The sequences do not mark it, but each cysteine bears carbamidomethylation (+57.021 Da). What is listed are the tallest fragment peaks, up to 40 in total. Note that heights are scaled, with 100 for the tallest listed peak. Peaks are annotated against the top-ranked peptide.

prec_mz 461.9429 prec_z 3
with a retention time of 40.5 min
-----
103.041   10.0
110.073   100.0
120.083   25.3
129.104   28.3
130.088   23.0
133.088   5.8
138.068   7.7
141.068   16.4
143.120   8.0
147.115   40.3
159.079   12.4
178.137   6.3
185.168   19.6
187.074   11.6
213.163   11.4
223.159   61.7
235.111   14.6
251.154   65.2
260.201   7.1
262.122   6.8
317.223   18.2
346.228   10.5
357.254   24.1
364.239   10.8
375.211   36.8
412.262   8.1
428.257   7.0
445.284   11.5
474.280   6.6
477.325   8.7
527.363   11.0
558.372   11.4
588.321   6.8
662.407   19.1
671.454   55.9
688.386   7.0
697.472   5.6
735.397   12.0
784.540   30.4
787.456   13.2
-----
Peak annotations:
y1-H2O: 129.104
y1-NH3: 130.088
y1: 147.115
y2: 260.201
y3: 357.254
y12+++: 428.257
y5: 527.363
y7: 697.472
Assignment: TKEQAEGLGIPLK
Confidence: 0.90
Modified residues: none; Formula: C61H106N16O20; Error: +21.6 ppm; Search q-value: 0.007; Protein: Ribose-5-phosphate isomerase A (rpiA, A0A5E9H5K3); Position in protein: 55-67; Observed mass: 1382.807 Da; Order not shown by the fragments: K2-E6, G7-L8, G9-I10

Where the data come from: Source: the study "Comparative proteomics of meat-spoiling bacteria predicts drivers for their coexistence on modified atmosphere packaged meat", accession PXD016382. Sample details: material: bacterial cells; medium: meat simulation medium; time: exponential growth phase. Proteolysis was carried out with trypsin. Spectra were acquired by HCD fragmentation; the instrument was Q Exactive HF-X.